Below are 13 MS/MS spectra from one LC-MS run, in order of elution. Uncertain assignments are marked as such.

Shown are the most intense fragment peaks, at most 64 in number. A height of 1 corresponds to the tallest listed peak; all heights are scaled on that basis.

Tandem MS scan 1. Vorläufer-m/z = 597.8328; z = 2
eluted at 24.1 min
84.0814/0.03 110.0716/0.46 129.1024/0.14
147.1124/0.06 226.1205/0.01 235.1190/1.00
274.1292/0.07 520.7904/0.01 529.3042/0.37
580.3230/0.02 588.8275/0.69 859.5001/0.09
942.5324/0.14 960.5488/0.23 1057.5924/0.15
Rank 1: HPTGTIAQNKK
Confidence in the match: probable, 90%
PTMs: none | Molecular formula: C51H87N17O16 | Bond coverage: 4 of 10
Identified fragments:
235.12 b2
588.83 precursor-18^2
110.07 immonium H
529.30 y10^2
960.55 y9
1057.59 y10
129.10 y1-18
942.53 y9-18
859.50 y8
147.11 y1
84.08 immonium K-17
520.79 y10-17^2

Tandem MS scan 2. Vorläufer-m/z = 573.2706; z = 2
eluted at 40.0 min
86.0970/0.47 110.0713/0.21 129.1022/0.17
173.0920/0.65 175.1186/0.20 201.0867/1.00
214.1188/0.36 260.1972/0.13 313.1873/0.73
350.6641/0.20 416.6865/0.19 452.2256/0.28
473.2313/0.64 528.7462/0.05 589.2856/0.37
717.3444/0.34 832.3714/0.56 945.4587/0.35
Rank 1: AELDQHNYR
Confidence in the match: secure, 99%
PTMs: none | Molecular formula: C48H72N16O17 | Bond coverage: 6 of 8
Identified fragments:
201.09 b2
173.09 a2
473.23 y7^2
832.37 y6
86.10 immonium L/I
589.29 y4
945.46 y7
717.34 y5
452.23 y3
110.07 immonium H
175.12 y1
350.66 y5-17^2
416.69 y6^2
528.75 y8-18^2

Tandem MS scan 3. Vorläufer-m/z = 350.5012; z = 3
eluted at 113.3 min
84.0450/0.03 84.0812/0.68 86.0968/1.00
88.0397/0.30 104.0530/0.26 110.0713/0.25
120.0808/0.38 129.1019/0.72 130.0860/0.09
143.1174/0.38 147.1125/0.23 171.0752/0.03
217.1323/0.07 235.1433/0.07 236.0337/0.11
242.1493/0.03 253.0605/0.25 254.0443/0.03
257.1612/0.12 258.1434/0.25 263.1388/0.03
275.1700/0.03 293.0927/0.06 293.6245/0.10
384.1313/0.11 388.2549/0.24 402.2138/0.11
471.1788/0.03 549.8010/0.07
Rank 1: DMHFMLQK
Confidence in the match: secure, 99%
PTMs: none | Molecular formula: C46H72N12O12S2 | Bond coverage: 5 of 7
Identified fragments:
86.10 immonium L/I
129.10 y1-18
84.08 immonium K-17
120.08 immonium F
88.04 a1
104.05 immonium M
258.14 y2-17
110.07 immonium H
388.25 y3
147.11 y1
257.16 y2-18
402.21 y6^2
384.13 b3
130.09 y1-17
242.15 internal-LQ
275.17 y2
84.05 immonium Q-17

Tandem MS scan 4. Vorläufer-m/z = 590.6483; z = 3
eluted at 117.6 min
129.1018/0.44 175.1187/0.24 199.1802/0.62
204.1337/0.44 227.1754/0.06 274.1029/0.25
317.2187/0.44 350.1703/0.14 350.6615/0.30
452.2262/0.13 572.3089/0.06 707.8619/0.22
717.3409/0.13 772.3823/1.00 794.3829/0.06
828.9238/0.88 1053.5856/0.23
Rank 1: ILELRAELDQHNYR
Confidence in the match: probable, 90%
PTMs: none | Molecular formula: C77H124N24O24 | Bond coverage: 6 of 13
Identified fragments:
772.38 y12^2
828.92 y13^2
199.18 a2
350.66 y5-17^2
175.12 y1
1053.59 b9
707.86 y11^2
452.23 y3
717.34 y5
227.18 b2

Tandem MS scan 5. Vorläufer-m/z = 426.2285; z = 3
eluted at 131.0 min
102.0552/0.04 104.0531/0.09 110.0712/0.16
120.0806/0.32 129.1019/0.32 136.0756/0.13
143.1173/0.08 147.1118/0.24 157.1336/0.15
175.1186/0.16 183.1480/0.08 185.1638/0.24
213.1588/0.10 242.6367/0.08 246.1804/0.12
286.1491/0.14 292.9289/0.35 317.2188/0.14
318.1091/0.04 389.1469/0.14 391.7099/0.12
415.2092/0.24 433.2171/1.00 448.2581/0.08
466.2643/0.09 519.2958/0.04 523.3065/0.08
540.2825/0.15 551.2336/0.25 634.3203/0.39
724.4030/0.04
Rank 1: ERFPLDAMAVK
Confidence in the match: secure, 99%
PTMs: none | Molecular formula: C57H93N15O16S | Bond coverage: 8 of 10
Identified fragments:
433.22 b3
634.32 y6
120.08 immonium F
129.10 y1-18
415.21 b7^2
147.11 y1
317.22 y3
389.15 internal-DAMA
286.15 b2
246.18 y2
104.05 immonium M
448.26 y4
519.30 y5
102.06 a1
318.11 internal-DAM

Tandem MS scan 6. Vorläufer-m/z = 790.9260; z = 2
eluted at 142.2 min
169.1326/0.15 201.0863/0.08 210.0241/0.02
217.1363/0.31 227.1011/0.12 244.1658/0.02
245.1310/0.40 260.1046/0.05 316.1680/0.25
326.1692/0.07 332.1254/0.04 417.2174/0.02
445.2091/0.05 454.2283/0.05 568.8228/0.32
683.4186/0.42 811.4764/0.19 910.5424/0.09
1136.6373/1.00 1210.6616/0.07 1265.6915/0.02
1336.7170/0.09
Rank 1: LMAEPEVQPIGLGAR
Confidence in the match: probable, 90%
PTMs: none | Molecular formula: C69H117N19O21S | Bond coverage: 6 of 14
Identified fragments:
1136.64 y11
683.42 y7
245.13 b2
568.82 y11^2
217.14 a2
316.17 b3
811.48 y8
227.10 internal-EP
1336.72 y13
910.54 y9
201.09 internal-AE
326.17 internal-PEV
454.23 internal-PEVQ
445.21 b4
332.13 internal-MAE
1265.69 y12
417.22 a4

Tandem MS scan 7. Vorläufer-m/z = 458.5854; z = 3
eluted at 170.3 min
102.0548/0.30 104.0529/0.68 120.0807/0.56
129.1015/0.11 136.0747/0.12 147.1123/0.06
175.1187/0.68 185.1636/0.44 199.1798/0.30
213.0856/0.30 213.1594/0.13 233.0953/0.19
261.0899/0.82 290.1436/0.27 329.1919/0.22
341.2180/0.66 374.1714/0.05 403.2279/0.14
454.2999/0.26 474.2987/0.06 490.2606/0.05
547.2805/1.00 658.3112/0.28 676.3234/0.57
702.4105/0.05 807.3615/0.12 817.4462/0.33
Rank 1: LVQLLMEGSLDR
Confidence in the match: secure, 99%
PTMs: none | Molecular formula: C59H104N16O19S | Bond coverage: 10 of 11
Identified fragments:
547.28 y5
261.09 internal-ME
104.05 immonium M
175.12 y1
341.22 b3
676.32 y6
185.16 a2
102.05 immonium E
658.31 y6-18
290.14 y2
454.30 b4
233.10 internal-ME-28
403.23 y3
213.16 b2
807.36 y7
490.26 y4
374.17 internal-LME

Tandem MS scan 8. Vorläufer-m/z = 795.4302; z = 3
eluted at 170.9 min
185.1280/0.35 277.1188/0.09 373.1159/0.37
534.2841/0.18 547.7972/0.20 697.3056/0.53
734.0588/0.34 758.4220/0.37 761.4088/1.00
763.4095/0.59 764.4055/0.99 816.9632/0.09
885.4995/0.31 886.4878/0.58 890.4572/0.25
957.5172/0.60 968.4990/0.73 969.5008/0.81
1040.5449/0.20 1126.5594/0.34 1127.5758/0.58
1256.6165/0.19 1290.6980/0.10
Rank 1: LAAGC(+57.02)AAHGILIAAHAQGIGAVWR
Confidence in the match: favoured, 65%
Could also be: LAAGC(+57.02)AAHGILLAAHAQGIGAVWR, outside chance, 20%
Mass alone cannot separate the I and L versions.
Identified fragments under the best match:
957.52 y9
1127.58 y23-17^2
886.49 y8
758.42 y7
185.13 b2
734.06 y22^3
885.50 y17^2
890.46 b19-17^2
547.80 y10^2
1290.70 b14
816.96 y16^2

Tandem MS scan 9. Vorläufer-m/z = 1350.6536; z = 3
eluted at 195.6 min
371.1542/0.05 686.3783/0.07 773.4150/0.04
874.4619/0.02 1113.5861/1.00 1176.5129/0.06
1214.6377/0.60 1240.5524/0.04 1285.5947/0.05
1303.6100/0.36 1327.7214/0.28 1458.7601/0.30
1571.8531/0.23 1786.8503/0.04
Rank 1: FVVGHLC(+57.02)SSSTQPASDIYEDEGVIMITPAATSPEITAR
Confidence in the match: probable, 90%
PTMs: carbamidomethylation on C7 | Molecular formula: C175H277N45O61S2 | Bond coverage: 10 of 37
Identified fragments:
1113.59 y11
1214.64 y12
1303.61 b12
1458.76 y14
1327.72 y13
1571.85 y15
686.38 y6
371.15 internal-PASD
1285.59 b12-18
773.42 y7
1786.85 b17
874.46 y8

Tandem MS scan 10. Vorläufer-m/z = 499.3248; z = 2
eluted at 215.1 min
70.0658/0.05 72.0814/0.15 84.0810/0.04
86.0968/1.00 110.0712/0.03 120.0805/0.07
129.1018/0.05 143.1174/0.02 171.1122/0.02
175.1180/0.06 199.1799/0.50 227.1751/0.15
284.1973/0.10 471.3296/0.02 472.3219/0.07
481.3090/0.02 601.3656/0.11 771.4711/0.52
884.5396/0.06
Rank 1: LLGLEALLR
Confidence in the match: secure, 99%
PTMs: none | Molecular formula: C46H84N12O12 | Bond coverage: 6 of 8
Identified fragments:
86.10 immonium L/I
771.47 y7
199.18 a2
227.18 b2
601.37 y5
284.20 b3
472.32 y4
884.54 y8
175.12 y1
143.12 internal-LG-28
171.11 internal-LG

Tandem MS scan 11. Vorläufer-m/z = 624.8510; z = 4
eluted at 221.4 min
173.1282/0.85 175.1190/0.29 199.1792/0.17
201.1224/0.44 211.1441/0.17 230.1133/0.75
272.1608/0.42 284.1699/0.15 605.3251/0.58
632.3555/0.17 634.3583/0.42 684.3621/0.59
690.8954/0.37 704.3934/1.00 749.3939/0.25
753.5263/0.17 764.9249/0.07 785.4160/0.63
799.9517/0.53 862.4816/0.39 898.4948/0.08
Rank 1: KVLLVDDDVRNIFALTSALEHK
Confidence in the match: probable, 90%
PTMs: none | Molecular formula: C112H186N30O34 | Bond coverage: 7 of 21
Identified fragments:
785.42 y7
684.36 y6
799.95 b14^2
272.16 internal-SAL
634.36 b11^2
690.90 b12^2
211.14 b2-17
284.17 y2
898.49 b8

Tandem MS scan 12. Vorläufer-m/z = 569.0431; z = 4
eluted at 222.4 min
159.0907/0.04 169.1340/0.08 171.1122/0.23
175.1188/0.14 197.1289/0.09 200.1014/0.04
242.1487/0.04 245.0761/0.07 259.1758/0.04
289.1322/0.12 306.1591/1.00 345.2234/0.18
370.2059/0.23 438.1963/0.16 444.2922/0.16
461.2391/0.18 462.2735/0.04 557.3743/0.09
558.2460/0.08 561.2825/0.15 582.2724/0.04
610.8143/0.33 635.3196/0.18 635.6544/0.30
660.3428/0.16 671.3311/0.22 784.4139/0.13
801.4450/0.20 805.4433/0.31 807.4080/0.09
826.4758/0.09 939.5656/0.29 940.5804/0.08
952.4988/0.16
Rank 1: LGAQPPNEFVALDHLLHDMR
Confidence in the match: secure, 99%
PTMs: none | Molecular formula: C101H157N29O29S | Bond coverage: 12 of 19
Identified fragments:
306.16 y2
610.81 y10^2
635.65 y16^3 iso1
370.21 b4
171.11 b2
671.33 y5
461.24 y7^2
635.32 y16^3
438.20 internal-PPNE
660.34 y11^2
175.12 y1
784.41 y6
289.13 y2-17
807.41 b8
558.25 y4
242.15 b3
200.10 internal-AQ

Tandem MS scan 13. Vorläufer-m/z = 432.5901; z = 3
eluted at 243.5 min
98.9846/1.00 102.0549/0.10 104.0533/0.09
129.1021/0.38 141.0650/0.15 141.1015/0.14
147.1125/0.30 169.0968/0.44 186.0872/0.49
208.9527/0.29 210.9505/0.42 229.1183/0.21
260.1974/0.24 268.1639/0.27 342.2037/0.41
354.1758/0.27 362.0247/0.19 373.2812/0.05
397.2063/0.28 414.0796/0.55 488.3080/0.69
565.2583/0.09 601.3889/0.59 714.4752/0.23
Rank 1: ANPAVEIIDLLK
Confidence in the match: secure, 99%
PTMs: none | Molecular formula: C59H102N14O18 | Bond coverage: 8 of 11
Identified fragments:
488.31 y4
601.39 y5
186.09 b2
342.20 internal-VEI
129.10 y1-18
147.11 y1
397.21 internal-PAVE
268.16 internal-PAV
354.18 b4
260.20 y2
714.48 y6
102.05 immonium E
565.26 b6-17
373.28 y3

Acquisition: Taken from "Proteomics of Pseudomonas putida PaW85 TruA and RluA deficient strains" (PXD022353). The sample under study is from Pseudomonas putida KT2440. The sample: strain: PaW85 (KT2440 isogenic); material: whole cells; genotype: wild type; medium: M9 glucose + casamino acids; time: mid-log phase. Protease: trypsin. What were the spectra measured on? LTQ Orbitrap XL.